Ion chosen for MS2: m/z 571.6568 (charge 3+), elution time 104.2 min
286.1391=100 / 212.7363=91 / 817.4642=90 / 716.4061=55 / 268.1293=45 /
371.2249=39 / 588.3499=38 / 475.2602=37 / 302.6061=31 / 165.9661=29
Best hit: LDGIPTSVLTGALTQAR
P(correct): 0.90
Competing matches: none
Modified residues: none | Monoisotopic mass: 1711.9468 Da | Precursor error: +1.0 ppm | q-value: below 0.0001 | Protein: Polyribonucleotide nucleotidyltransferase (pnp, A0AAJ5SH08) | Location: 556-572 | Measured neutral mass: 1711.949 Da | Stretches of unproven order: L1-G3, I4-L9, G11-A12, T14-R17
Peak assignments:
- 268.1293: b3-18
- 286.1391: b3
- 475.2602: y4
- 588.3499: y5
- 716.4061: y7
- 817.4642: y8

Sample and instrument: Derived from Microbacterium sp. Sample conditions: strain: Viu2A. Digestion enzyme: trypsin. Run on Q Exactive HF.